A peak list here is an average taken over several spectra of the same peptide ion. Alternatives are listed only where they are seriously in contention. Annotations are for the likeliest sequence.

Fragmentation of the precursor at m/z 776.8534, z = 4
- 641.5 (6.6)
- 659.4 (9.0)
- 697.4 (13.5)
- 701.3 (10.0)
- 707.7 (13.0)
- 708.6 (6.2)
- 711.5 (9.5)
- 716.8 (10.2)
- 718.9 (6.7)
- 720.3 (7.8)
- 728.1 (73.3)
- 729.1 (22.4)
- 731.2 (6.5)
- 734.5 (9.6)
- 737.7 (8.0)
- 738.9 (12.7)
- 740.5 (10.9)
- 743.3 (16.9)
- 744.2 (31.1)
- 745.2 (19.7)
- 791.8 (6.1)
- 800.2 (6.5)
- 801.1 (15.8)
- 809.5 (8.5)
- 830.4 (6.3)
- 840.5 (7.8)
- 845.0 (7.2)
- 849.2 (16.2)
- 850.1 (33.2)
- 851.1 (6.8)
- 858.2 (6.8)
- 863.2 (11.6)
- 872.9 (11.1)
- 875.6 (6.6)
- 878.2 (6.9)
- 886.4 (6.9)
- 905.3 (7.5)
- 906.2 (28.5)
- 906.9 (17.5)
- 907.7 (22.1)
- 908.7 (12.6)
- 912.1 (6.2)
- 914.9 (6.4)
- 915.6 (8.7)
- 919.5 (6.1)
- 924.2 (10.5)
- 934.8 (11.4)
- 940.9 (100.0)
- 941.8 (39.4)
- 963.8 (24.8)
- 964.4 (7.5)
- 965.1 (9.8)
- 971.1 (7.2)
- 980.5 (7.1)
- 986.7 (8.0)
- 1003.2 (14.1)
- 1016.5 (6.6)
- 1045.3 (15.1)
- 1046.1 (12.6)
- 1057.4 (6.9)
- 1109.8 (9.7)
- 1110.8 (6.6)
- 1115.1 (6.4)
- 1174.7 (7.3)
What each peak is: 906.2: y15(2+); 963.8: y16(2+); 1045.3: y17(2+); 906.9: y23(3+); 940.9: y24(3+); 659.4: b6; 1016.5: b9; 740.5: b7-18 or y18(3+); 1109.8: y18(2+) or b19(2+)
Suggested sequence: VWTSGQVEEYDLDADDINS(+79.97)RVEMKPK (prob. 95%)
Chemical formula: C130H203N34O50PS | Share of listed intensity explained: 25% | Bonds covered: 6 of 25

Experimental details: Source species: Plasmodium falciparum. Fragmented using CID. Fragments were measured at unit resolution, so match them within 0.5 m/z.